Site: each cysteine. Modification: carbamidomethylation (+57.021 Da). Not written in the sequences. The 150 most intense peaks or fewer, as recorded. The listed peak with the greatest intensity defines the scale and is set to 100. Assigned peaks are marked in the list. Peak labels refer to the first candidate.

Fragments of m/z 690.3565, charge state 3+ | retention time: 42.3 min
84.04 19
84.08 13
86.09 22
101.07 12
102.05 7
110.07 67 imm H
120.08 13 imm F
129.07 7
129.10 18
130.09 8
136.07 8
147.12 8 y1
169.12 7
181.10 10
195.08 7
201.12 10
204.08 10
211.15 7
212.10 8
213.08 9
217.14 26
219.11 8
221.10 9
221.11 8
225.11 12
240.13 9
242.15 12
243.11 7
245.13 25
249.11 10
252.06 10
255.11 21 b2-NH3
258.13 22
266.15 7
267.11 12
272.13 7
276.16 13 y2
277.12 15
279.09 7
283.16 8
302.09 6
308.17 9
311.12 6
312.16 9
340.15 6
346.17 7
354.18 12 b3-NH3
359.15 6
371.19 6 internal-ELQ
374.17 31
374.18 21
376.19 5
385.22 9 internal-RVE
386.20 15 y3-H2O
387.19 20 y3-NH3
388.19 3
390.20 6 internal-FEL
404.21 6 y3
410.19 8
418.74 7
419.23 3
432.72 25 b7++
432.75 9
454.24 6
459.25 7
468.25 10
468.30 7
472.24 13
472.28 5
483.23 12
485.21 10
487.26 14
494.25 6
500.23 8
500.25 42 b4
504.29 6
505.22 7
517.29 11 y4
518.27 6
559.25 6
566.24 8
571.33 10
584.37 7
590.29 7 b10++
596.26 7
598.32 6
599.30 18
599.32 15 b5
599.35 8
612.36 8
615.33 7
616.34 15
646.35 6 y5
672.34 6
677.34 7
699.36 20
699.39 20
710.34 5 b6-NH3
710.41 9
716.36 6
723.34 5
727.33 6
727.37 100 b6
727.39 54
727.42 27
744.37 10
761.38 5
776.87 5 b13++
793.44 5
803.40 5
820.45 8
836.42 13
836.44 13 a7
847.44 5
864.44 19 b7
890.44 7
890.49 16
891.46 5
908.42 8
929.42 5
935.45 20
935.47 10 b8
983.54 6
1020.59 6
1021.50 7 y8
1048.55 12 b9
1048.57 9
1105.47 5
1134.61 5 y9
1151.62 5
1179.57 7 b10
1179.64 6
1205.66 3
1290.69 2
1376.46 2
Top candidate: DRVEVQHALMPFELQEK
Conf.: high, 99%
Modifications: none
Formula: C91H145N25O28S
Calculated monoisotopic mass: 2068.0412 Da
Error: +3.1 ppm
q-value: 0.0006
Measured neutral mass: 2068.048 Da
Stretches of unproven order: D1-E4, P11-F12

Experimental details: Conditions of this sample: organism: Helicobacter pylori. Proteolytic enzyme: trypsin.